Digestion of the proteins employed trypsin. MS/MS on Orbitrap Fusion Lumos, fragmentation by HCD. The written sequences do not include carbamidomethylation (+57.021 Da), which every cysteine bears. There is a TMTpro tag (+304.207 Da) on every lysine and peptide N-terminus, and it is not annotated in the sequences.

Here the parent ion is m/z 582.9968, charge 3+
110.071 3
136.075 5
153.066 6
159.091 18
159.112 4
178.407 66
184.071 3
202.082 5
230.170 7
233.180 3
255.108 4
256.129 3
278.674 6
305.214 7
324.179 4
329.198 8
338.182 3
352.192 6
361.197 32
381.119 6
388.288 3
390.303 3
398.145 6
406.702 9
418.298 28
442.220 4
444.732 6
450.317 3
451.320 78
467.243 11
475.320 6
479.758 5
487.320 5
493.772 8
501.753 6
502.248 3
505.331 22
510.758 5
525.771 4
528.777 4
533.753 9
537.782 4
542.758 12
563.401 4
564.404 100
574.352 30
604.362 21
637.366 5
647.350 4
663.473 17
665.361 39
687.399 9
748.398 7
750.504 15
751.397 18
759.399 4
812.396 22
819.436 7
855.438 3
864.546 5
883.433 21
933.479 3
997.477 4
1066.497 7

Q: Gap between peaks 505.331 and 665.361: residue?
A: They sit 160.030 apart, and that matches cysteine (C) with carbamidomethylation (residue mass 160.031).

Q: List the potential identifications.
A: LSCM[Oxidation]ANSVIK
Reliability: 99%

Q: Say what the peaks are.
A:
184.071	NS-H2O internal
202.082	NS internal
305.214	cleaved tag
390.303	a1+
418.298	b1+
451.320	y1+
487.320	b2-H2O+
505.331	b2+
564.404	y2+
637.366	a3+
647.350	b3-H2O+
663.473	y3+
665.361	b3+
748.398	b4-CH4SO+
750.504	y4+
812.396	b4+
819.436	b5-CH4SO+
855.438	a5+
864.546	y5+
883.433	b5+
933.479	b6-CH4SO+
997.477	b6+
1066.497	b7-H2O+

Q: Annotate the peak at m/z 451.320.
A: The m/z 451.320 peak is y1+, meaning the last residue (K), charge 1+.